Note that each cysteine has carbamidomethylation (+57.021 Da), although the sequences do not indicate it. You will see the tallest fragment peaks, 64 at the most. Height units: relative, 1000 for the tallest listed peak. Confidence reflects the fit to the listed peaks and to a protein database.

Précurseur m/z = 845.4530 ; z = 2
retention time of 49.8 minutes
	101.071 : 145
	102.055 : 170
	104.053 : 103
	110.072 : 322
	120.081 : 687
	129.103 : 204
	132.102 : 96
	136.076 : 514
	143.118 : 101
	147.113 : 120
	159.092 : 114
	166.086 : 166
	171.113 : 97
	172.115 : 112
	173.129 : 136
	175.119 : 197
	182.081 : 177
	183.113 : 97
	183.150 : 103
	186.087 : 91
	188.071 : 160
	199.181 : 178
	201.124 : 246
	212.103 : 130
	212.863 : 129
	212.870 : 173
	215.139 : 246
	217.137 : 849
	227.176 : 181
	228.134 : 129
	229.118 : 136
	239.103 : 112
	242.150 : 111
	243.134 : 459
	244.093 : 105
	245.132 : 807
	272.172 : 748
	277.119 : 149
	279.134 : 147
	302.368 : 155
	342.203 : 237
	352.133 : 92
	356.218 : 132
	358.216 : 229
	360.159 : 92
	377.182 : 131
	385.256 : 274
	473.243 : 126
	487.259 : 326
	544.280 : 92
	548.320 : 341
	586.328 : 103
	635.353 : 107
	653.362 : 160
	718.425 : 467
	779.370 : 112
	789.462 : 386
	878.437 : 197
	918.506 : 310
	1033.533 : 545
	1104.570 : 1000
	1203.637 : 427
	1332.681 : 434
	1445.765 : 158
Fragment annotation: y1 +R 175.119, y2 +P 272.172, y3 +I 385.256, y4 +Y 548.320, y6 +GI 718.425, y7 +A 789.462, y8 +E 918.506, y9 +D 1033.533, y10 +A 1104.570, y11 +V 1203.637, y12 +E 1332.681, y13 +I 1445.765, b2 +MI 245.132, b3 +I 358.216, b4 +E 487.259, b5 +V 586.328, y10-17^2+ 544.280, a2 217.137, internal-VA-28 143.118, internal-VA 171.113, internal-II-28 199.181, internal-EV-28 201.124, internal-IE-28 215.139, internal-II 227.176, internal-EV 229.118, internal-AGI 242.150, internal-IE 243.134, internal-IEV 342.203, internal-IIE 356.218, immonium E 102.055, immonium M 104.053, immonium Y 136.076
Leading candidate: MIIEVADEAGIYIPR
Estimated confidence: high, 99%
Chemical formula: C76H124N18O23S
Error: +6.3 ppm
Explained intensity: 68%
Cleavages seen: 12 of 14
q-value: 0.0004
Observed mass: 1688.891 Da

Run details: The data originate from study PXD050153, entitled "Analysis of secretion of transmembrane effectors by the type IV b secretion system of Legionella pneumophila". Sample: Legionella pneumophila. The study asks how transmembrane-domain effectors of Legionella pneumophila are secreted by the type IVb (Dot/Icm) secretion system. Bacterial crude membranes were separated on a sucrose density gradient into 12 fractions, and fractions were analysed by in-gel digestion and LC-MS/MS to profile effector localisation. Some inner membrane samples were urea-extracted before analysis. Cleavage enzyme: trypsin. The instrument in this experiment was Q Exactive; ions were fragmented by HCD.